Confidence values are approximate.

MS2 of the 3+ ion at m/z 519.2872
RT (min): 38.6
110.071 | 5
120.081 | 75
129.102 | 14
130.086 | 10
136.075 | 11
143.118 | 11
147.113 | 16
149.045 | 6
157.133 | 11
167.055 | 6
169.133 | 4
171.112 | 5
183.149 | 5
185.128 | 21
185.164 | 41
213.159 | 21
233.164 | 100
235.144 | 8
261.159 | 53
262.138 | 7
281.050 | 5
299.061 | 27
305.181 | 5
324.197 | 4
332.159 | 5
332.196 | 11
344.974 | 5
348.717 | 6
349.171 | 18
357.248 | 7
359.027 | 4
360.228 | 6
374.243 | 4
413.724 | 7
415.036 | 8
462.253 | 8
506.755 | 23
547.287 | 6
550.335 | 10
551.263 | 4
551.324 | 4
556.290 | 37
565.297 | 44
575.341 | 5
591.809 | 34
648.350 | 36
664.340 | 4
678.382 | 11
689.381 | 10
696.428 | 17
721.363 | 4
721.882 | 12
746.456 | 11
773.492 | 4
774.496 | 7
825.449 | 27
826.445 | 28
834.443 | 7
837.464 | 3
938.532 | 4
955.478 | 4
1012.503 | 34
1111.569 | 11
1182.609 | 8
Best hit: IFLAVGEHNLLSDK
Confidence in the match: very strong, 99%
Molecular formula: C71H114N18O21
Monoisotopic mass: 1554.8406 Da
Explained intensity: 65%
Cleavages seen: 13 of 13
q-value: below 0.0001
Species: Nezara viridula
Order not fixed by the main ion series: none
Matched peaks:
  233.164 a2
  120.081 F immonium
  261.159 b2
  556.290 y10++
  648.350 y12++
  591.809 y11++
  1012.503 y9
  826.445 y7
  506.755 y9++
  185.128 int(LA)
  349.171 y3
  147.113 y1
  129.102 y1-H2O
  721.882 y13++
  332.196 int(FLA)
  1111.569 y10
  157.133 int(LA-CO)
  143.118 int(AV-CO)
  689.381 y6
  130.086 y1-NH3
  1182.609 y11
  462.253 y4
  413.724 y7++
  262.138 y2
  547.287 y10-H2O++
  171.112 int(AV)
  110.071 H immonium
  575.341 y5
  955.478 y8
  374.243 b3

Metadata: The analysed material came from Nezara viridula. The sample: material: salivary glands; sex and stage: mature female; extract: soluble protein extract, trypsin digest. The proteins underwent trypsin digestion. The measurements were made on Q Exactive Plus.